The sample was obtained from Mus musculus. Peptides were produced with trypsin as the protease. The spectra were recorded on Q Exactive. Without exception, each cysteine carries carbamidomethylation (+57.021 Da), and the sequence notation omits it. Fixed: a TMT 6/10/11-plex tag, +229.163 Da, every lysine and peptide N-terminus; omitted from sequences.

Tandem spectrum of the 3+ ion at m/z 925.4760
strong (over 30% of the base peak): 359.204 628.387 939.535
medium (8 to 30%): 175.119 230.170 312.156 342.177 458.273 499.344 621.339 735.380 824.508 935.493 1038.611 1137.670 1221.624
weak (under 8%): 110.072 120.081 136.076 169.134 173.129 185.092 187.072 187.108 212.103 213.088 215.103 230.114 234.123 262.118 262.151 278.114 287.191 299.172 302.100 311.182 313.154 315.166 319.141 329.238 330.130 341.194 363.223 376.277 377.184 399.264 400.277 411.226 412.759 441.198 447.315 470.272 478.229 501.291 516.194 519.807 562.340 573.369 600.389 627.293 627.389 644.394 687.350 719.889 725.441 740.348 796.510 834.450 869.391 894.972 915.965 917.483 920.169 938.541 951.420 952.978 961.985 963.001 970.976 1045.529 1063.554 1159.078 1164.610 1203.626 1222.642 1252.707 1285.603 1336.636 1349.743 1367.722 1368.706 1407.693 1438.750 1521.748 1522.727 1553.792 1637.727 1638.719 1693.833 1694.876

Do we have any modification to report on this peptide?
Yes, record deamidation on N11.

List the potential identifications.
GLVEPVDVVDN(deam)ADGTQTVNYVPSR
Confidence in the match: 99%

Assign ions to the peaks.
y(1) = 175.119 | y(2) = 262.151 | y(3) = 359.204 | y(4) = 458.273 | y(5) = 621.339 | y(6) = 735.380 | y(7) = 834.450 | y(8) = 935.493 | y(9) = 1063.554 | y(10) = 1164.610 | y(11) = 1221.624 | y(12) = 1336.636 | y(13) = 1407.693 | y(14) = 1522.727 | y(15) = 1637.727 | b(1) = 287.191 | b(2) = 400.277 | b(3) = 499.344 | b(4) = 628.387 | b(5) = 725.441 | b(6) = 824.508 | b(7) = 939.535 | b(8) = 1038.611 | b(9) = 1137.670 | b(10) = 1252.707 | b(11) = 1367.722 | b(12) = 1438.750 | b(13) = 1553.792 | y(3)-H2O = 341.194 | y(3)-NH3 = 342.177 | y(8)-H2O = 917.483 | y(9)-H2O = 1045.529 | y(11)-H2O = 1203.626 | b(15)-H2O = 1693.833 | a(4) = 600.389 | a(6) = 796.510 | int(PS) = 185.092 | int(N(deam)A) = 187.072 | int(VD-CO) = 187.108 | int(TQ-H2O) = 212.103 | int(VD) = 215.103 | int(TQ) = 230.114 | int(NY) = 278.114 | int(DN(deam)A) = 302.100 | int(PVD) = 312.156 | int(TVN) = 315.166 | int(VDN(deam)) = 330.130 | int(VNY) = 377.184 | int(PVDV) = 411.226 | int(EPVD) = 441.198 | int(TVNY) = 478.229 | imm Y = 136.076 | tag ion = 230.170 | y(15) M+1 = 1638.719

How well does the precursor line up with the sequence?
m/z (calc) = 925.4730; error = +3.2 ppm.

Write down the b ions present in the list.
b1, b2, b3, b4, b5, b6, b7, b8, b9, b10, b11, b12 and b13.

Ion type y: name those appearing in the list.
y1, y2, y3, y4, y5, y6, y7, y8, y9, y10, y11, y12, y13, y14 and y15.

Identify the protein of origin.
Filamin-A (Flna, Q8BTM8), residues 1492 to 1515.